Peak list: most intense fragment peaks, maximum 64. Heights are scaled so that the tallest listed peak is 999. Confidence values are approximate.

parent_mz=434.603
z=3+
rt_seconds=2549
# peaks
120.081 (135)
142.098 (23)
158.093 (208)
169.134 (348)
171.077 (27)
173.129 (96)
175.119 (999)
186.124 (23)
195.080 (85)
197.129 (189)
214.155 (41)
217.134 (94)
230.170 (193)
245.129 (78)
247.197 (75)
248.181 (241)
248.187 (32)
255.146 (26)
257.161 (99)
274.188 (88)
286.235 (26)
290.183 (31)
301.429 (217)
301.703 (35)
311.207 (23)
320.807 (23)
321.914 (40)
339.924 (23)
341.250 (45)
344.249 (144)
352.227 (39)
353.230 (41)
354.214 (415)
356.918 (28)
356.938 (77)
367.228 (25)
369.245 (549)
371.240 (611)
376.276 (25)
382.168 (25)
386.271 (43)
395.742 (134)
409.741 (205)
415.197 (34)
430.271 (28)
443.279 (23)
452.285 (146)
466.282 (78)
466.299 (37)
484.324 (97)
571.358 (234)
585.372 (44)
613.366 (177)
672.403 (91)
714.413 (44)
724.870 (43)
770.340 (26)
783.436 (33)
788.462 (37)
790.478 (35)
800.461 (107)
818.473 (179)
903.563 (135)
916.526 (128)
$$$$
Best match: (tmt)-RPFTSIPVR (secure)
Chemical formula: C57[13C]4H101N16[15N]O14 | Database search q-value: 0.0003 | Species: Mus musculus
Identified fragments:
mz,ion
120.081,imm F
158.093,y1-NH3
169.134,int(PV-CO)
175.119,y1
186.124,y3 2+
197.129,int(PV)
217.134,int(PF-CO)
230.170,cleaved tag
245.129,int(PF)
257.161,y2-NH3
274.188,y2
353.230,y3-H2O
354.214,y3-NH3
371.240,y3
386.271,b1
409.741,b5 2+
466.282,b6 2+
466.299,b2-NH3
484.324,y4
571.358,y5
613.366,b3-NH3
672.403,y6
714.413,b4-NH3
790.478,a5
800.461,b5-H2O
818.473,b5
916.526,y8

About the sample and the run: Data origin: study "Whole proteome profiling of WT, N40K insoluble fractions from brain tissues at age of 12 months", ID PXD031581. The sample was sourced from Mus musculus. The sample: run type: fraction series; material: hippocampus; time: 12 months of age; extract: RIPA-insoluble fraction (8 M urea, 2% SDS); tmt mix: wild type and N40K transgenic; fraction: 15. Proteins were cut into peptides with trypsin. Spectra were recorded on Q Exactive HF using HCD fragmentation.